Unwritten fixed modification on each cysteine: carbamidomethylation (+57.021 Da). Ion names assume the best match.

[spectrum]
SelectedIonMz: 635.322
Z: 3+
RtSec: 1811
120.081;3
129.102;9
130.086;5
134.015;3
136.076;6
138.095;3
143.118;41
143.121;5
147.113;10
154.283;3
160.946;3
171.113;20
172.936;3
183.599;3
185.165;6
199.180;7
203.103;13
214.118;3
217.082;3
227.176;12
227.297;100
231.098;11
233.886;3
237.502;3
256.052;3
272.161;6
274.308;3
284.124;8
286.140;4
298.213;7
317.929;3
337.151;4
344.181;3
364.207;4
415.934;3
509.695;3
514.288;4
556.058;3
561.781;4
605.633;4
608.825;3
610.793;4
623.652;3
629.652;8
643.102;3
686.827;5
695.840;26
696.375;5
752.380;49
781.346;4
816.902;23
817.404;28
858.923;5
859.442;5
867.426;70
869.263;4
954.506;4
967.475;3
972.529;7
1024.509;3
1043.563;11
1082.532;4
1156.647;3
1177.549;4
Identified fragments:
- y1 +K, 147.113
- y6, 781.346
- y10, 1177.549
- y12^2+ +GR, 695.840
- y13^2+ +L, 752.380
- y14^2+ +E, 816.902
- y15^2+ +T, 867.426
- b2 +AV, 171.113
- b3 +T, 272.161
- b5 +EL, 514.288
- b7^2+ +GR, 364.207
- y1-H2O, 129.102
- y1-NH3, 130.086
- y12-H2O^2+, 686.827
- a2, 143.118
- precursor-NH3^3+, 629.652
- int(TE-CO), 203.103
- int(ES), 217.082
- int(TE), 231.098
- int(TEL), 344.181
- y14^2+ M+1, 817.404
Peptide: AVTELGRPVAESW[Dioxidation]NSQK [speculative]

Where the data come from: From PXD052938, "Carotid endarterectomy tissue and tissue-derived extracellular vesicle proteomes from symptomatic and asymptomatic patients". Species: Homo sapiens. Proteolysis was carried out with trypsin. Measured on Orbitrap Exploris 480 (HCD).